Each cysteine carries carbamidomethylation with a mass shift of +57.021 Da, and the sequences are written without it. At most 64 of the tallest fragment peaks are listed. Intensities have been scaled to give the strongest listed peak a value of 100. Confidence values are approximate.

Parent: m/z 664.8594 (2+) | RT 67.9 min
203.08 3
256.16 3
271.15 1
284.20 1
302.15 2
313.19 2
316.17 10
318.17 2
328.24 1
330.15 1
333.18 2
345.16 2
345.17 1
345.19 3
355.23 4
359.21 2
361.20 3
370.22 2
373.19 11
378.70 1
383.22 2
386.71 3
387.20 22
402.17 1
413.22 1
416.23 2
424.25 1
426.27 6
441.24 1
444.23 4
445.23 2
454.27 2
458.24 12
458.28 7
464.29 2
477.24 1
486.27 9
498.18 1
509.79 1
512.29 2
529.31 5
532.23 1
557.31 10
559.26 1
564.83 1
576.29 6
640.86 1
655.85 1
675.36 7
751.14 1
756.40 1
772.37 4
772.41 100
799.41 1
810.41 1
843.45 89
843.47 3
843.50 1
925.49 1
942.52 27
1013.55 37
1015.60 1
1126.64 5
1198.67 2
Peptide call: MAIAVAPVTNWR
P(correct): 99%
Error: -2.1 ppm | Explained intensity: 77% | Backbone bonds with an ion: 8 of 11 | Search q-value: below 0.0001 | Residues the ladder does not order: M1-A2, T9-N10, W11-R12
Peak identities:
m/z 284.20: internal IAV
m/z 316.17: b3
m/z 355.23: internal AIAV
m/z 359.21: a4
m/z 361.20: y2
m/z 386.71: y6^2
m/z 387.20: b4
m/z 413.22: y7-H2O^2
m/z 458.28: a5
m/z 486.27: b5
m/z 557.31: b6
m/z 559.26: y4-NH3
m/z 576.29: y4
m/z 655.85: p-H2O^2
m/z 675.36: y5
m/z 772.41: y6
m/z 843.45: y7
m/z 925.49: y8-NH3
m/z 942.52: y8
m/z 1013.55: y9
m/z 1126.64: y10

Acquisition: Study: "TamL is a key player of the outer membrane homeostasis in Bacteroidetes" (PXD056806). The biological source of the sample is Flavobacterium johnsoniae. Experimental condition: medium: CYE medium. Cleavage enzyme: trypsin. Instrument for these spectra: timsTOF Pro.